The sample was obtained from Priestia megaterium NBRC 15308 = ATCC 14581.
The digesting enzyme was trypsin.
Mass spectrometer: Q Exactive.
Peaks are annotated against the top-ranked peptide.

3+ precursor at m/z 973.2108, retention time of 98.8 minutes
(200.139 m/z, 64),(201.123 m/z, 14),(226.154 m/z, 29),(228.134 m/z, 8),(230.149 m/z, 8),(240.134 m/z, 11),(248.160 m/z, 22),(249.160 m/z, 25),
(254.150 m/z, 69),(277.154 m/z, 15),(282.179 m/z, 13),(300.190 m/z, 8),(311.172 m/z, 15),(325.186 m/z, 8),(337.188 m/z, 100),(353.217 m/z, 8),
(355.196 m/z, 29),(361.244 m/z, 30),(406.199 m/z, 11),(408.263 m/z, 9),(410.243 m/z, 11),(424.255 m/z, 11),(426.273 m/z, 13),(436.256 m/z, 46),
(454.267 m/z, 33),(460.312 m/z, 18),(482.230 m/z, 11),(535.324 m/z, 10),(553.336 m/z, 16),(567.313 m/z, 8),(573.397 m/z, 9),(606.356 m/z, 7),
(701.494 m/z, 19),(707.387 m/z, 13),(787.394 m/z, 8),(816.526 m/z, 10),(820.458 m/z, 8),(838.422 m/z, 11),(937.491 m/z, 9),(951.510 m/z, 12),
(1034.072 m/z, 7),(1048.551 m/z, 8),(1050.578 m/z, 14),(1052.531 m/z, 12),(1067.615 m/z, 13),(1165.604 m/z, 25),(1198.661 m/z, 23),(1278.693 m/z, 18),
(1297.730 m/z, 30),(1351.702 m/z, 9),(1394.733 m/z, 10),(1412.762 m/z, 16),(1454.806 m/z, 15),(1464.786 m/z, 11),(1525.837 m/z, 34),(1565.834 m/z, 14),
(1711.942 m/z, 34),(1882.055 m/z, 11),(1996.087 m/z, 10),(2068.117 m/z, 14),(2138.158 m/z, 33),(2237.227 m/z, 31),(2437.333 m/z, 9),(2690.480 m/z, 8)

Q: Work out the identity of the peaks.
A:
y2 248.160
y3 361.244
y4 460.312
y5 573.397
y6 701.494
y7 816.526
y9 1067.615
y10 1198.661
y11 1297.730
y12 1412.762
y13 1525.837
y15 1711.942
y17 1882.055
y18 1996.087
y19^2+ 1034.072
y20 2138.158
y21 2237.227
y23 2437.333
y26 2690.480
b2 228.134
b3 325.186
y2-H2O 230.149
y9-NH3 1050.578
y12-H2O 1394.733
a2 200.139
int VT 201.123
int PGV 254.150
int VTV-H2O 282.179
int VTV 300.190
int PGVT 355.196
int PGVTV 454.267
int PGVTVV 553.336

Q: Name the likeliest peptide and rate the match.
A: NIPGVTVVAANGLSVLDVMNHDKLVITK
Match confidence: 0.98

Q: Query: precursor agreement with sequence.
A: Compared with the calculated m/z (973.2108), the error amounts to 0.0 ppm.

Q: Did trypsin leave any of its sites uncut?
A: Yes, 1; the enzyme did not cut after K23.

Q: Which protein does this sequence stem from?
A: Large ribosomal subunit protein uL4 (rplD, A0A0B6AFX0), residues 169 to 196.

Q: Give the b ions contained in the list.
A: b2 and b3.